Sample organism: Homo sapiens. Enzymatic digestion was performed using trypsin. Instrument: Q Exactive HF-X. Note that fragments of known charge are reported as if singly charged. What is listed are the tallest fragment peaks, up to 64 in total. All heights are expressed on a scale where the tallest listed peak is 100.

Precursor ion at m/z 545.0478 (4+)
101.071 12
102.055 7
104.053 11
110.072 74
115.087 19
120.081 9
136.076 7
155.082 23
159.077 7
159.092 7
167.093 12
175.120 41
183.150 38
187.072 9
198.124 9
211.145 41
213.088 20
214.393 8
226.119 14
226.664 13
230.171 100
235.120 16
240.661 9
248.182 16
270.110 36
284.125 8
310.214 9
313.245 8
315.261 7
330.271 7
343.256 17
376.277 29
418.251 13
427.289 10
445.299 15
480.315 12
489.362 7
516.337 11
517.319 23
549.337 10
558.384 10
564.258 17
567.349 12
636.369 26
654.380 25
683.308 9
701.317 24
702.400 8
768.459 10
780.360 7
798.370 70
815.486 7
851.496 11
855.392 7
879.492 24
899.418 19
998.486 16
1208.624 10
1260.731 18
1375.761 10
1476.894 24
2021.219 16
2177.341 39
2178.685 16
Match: GPDAASK(tmt)LPLVTPHTQC(cam)R (99%)
Modified residues: a TMT 6/10/11-plex tag on K7 and carbamidomethylation on C17; Chemical formula: C91[13C]4H158N27[15N]O28S; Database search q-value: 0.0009; Source protein: 26S proteasome regulatory subunit 4 (PSMC1, P62191); Protein positions: 42-59; Observed mass: 2176.162 Da
Annotation:
* 101.071 = imm. Q
* 110.072 = imm. H
* 155.082 = b2
* 175.120 = y1
* 230.171 = cleaved tag
* 270.110 = b3
* 284.125 = int PDA
* 310.214 = int PLV
* 516.337 = int ASK(tmt)
* 558.384 = int SK(tmt)L
* 564.258 = y4
* 683.308 = y5-H2O
* 701.317 = y5
* 780.360 = y6-H2O
* 798.370 = y6
* 899.418 = y7
* 998.486 = y8
* 1208.624 = y10